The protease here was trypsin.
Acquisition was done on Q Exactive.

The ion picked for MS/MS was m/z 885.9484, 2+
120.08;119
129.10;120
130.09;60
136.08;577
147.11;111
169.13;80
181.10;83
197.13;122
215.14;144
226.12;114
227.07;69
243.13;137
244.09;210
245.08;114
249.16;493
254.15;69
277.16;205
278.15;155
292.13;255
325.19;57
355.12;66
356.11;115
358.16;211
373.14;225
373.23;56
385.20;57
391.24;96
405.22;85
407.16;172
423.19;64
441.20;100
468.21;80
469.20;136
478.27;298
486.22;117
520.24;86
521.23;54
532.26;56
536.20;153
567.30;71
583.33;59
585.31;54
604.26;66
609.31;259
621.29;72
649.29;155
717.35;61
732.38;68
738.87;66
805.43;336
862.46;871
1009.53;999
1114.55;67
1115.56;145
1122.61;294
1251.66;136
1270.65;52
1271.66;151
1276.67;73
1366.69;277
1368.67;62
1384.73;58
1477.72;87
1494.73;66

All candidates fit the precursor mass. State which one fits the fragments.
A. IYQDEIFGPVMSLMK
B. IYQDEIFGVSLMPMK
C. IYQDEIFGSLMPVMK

IYQDEIFGPVMSLMK, candidate A.

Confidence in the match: almost certain, 99%
Marked peaks: 1009.53 y9; 862.46 y8; 136.08 imm. Y; 249.16 a2; 805.43 y7; 478.27 y4; 1122.61 y10; 1366.69 y12; 609.31 y5; 292.13 internal-YQ; 373.14 internal-QDE; 358.16 internal-DEI; 244.09 internal-QD; 277.16 b2; 407.16 internal-YQD; 649.29 b5; 278.15 y2; 536.20 internal-YQDE; 215.14 internal-EI-CO; 243.13 internal-EI; 1251.66 y11; 197.13 internal-PV; 129.10 y1-H2O; 120.08 imm. F; 486.22 internal-QDEI; 245.08 internal-DE; 147.11 y1; 391.24 y3; 1477.72 y13-NH3; 520.24 b4; 405.22 b3; 169.13 internal-PV-CO; 621.29 a5; 227.07 internal-DE-H2O; 254.15 internal-GPV; 738.87 y13-H2O^2; 1494.73 y13; 355.12 internal-QDE-H2O; 130.09 y1-NH3